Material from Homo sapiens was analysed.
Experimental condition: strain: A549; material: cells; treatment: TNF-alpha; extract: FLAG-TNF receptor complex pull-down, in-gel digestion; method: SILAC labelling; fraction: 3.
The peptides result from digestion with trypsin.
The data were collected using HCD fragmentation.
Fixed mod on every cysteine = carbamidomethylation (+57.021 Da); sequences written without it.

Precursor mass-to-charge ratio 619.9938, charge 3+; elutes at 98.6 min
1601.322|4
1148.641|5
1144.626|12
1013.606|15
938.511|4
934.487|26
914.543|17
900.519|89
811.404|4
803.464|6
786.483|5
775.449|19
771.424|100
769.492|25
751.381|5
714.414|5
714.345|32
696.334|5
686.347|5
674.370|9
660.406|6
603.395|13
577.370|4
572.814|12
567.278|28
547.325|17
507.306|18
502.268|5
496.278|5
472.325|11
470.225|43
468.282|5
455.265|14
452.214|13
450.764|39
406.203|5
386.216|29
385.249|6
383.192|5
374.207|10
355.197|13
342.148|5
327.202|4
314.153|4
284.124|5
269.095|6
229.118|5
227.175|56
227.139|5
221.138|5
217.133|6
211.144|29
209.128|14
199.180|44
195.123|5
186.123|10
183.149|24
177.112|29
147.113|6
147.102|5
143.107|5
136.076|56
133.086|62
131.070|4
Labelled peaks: 147.113 [y1 +K]; 195.123 [y3++ +LE]; 674.370 [y6 +GEV]; 771.424 [y7 +P]; 386.216 [y7++]; 934.487 [y8 +Y]; 1144.626 [y10 +PL]; 572.814 [y10++]; 227.139 [b2 +[+42.0106]-LA]; 355.197 [b3 +Q]; 470.225 [b4 +D]; 567.278 [b5 +P]; 714.345 [b6 +F]; 811.404 [b7 +P]; 209.128 [b2-H2O]; 452.214 [b4-H2O]; 696.334 [b6-H2O]; 327.202 [a3]; 686.347 [a6]; 284.124 [PGE internal]; 374.207 [PLY internal]; 383.192 [PGEV internal]; 455.265 [PFPL internal]; 496.278 [PGEVL internal]; 136.076 [imm(Y)]
Putative peptide: [+42.0106]-LAQDPFPLYPGEVLEK (99%)
Modifications: acetylation on the N-terminus; Elemental formula: C88H132N18O26; Mass error: +1.9 ppm; Matched intensity: 42%; Protein: Major vault protein (MVP, Q14764); Residues: 92-107; Protein's organism: Homo sapiens; Order not shown by the fragments: L1-A2, G11-V13, L14-E15